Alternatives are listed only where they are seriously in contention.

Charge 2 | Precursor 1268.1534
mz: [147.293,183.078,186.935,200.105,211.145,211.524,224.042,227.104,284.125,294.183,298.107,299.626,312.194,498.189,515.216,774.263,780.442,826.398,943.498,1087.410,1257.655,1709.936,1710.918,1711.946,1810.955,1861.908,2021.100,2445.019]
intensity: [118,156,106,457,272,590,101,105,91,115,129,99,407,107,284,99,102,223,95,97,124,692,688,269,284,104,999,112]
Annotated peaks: y6 (780.442), y7 (943.498), y10 (1257.655), y14 (1709.936), y15 (1810.955), y17 (2021.100), b2 (200.105), b5 (515.216), b8 (826.398), b2-NH3 (183.078), b5-NH3 (498.189), internal PL (211.145), internal EP (227.104), internal GEP (284.125), internal PLT-H2O (294.183), internal PLT (312.194)
Plausible peptides:
1. AQEGEPLTPELLTNVYYDLNKK: probable
PTMs: none; Molecular formula: C114H179N27O38; Calculated mass: 2534.2904 Da; Error: +0.7 ppm; Intensity explained: 64%; Cleavages seen: 7 of 21; Observed mass: 2534.292 Da

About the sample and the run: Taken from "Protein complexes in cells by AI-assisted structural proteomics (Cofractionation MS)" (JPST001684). Material from Bacillus subtilis subsp. subtilis str. 168 was analysed. Digestion: trypsin. Instrument of acquisition: Q Exactive.